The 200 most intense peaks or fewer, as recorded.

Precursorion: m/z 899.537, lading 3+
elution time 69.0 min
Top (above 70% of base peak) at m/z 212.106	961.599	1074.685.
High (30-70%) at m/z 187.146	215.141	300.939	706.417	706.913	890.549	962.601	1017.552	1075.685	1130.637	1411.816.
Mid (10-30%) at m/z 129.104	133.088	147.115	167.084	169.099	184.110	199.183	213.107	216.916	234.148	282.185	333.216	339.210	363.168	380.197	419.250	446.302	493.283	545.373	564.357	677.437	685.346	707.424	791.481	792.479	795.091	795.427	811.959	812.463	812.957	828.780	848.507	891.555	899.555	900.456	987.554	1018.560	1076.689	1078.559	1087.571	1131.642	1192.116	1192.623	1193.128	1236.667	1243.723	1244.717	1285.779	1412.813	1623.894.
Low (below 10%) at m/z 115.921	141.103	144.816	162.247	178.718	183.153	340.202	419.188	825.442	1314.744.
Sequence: ILSHLLNVALPNPALIDEEVVLVSK - very high, 99%
Monoisotopic mass: 2695.5524 Da | Share of listed intensity explained: 70% | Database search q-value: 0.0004 | Order not fixed by the main ion series: I1-L5, P11-N12, D17-V20
Fragment assignments: 129.104 y1-H2O, 141.103 internal PA-CO, 147.115 y1, 169.099 internal PA, 184.110 internal PN-CO, 199.183 a2, 212.106 internal PN, 213.107 internal PN+i, 215.141 y4-NH3(2+), 234.148 y2, 282.185 internal ALP, 333.216 y3, 380.197 internal PNPA, 446.302 y4, 493.283 internal PNPAL, 545.373 y5, 564.357 b5, 677.437 b6, 706.417 y13(2+), 706.913 y13(2+)+i, 791.481 b7, 792.479 b7+i, 811.959 y15(2+), 812.463 y15(2+)+i, 890.549 b8, 891.555 b8+i, 961.599 b9, 962.601 b9+i, 1017.552 y9, 1018.560 y9+i, 1074.685 b10, 1075.685 b10+i, 1076.689 b10+2i, 1130.637 y10, 1131.642 y10+i, 1243.723 y11, 1244.717 y11+i, 1285.779 b12, 1314.744 y12, 1411.816 y13, 1412.813 y13+i

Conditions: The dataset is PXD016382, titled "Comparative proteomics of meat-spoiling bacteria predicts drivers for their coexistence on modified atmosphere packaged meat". Sample details: material: bacterial cells; medium: meat simulation medium; time: exponential growth phase. Cleavage enzyme: trypsin. Mass spectrometer Q Exactive HF-X, fragmentation HCD.